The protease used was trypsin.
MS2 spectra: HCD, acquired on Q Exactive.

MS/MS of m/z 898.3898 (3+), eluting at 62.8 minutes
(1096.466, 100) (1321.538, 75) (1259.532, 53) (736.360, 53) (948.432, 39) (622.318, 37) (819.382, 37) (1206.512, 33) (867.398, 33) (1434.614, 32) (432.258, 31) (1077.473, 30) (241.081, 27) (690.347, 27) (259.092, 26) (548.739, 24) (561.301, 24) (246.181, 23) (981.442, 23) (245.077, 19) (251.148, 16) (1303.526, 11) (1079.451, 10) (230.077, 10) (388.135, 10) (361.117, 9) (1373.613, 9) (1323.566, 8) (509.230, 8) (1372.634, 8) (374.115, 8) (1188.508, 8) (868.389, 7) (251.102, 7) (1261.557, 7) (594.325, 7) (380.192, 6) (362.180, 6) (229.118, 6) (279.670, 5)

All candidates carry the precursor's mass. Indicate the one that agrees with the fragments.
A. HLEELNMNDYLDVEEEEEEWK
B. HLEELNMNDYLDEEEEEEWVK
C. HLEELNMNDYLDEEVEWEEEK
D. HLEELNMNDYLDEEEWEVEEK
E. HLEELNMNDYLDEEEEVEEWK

HLEELNMNDYLDEEEEEEWVK, labeled B. Matched b and y ions per candidate: 14 for A, 21 for B, 16 for C, 17 for D and 18 for E.

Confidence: very strong
Peaks accounted for: 229.118 = internal LD | 230.077 = internal ND | 241.081 = internal EE-H2O | 245.077 = internal DE | 246.181 = y(2) | 251.148 = b(2) | 259.092 = internal EE | 361.117 = internal MND | 362.180 = b(3)-H2O | 374.115 = internal DEE | 380.192 = b(3) | 388.135 = internal EEE | 432.258 = y(3) | 509.230 = b(4) | 548.739 = b(9)++ | 561.301 = y(4) | 594.325 = a(5) | 622.318 = b(5) | 690.347 = y(5) | 736.360 = b(6) | 819.382 = y(6) | 867.398 = b(7) | 948.432 = y(7) | 981.442 = b(8) | 1077.473 = y(8) | 1079.451 = b(9)-NH3 | 1096.466 = b(9) | 1188.508 = y(9)-H2O | 1206.512 = y(9) | 1259.532 = b(10) | 1303.526 = y(10)-H2O | 1321.538 = y(10) | 1372.634 = b(11) | 1434.614 = y(11)